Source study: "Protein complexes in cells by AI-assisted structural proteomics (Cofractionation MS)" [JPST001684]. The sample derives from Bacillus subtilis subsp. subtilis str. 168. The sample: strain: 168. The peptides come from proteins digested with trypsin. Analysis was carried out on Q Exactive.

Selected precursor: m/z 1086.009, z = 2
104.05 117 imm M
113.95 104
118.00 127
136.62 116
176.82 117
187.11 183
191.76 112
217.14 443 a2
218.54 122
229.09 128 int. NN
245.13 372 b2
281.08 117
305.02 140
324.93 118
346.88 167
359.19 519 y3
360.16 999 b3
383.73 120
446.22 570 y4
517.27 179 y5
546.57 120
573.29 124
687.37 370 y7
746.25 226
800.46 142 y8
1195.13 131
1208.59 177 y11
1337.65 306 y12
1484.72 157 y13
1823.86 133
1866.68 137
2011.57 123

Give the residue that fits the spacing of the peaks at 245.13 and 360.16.
Peak-to-peak difference 115.03; matches aspartate (D), residue mass 115.03.

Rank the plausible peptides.
1) MLDVNNFEYMNIGLASPDK - 0.99

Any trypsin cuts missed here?
Count: 0.

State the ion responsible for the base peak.
It is b3 at m/z 360.16: the first 3 residues (MLD), charge 1+.

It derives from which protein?
DNA-directed RNA polymerase subunit beta' (rpoC, P37871), residues 1 to 19.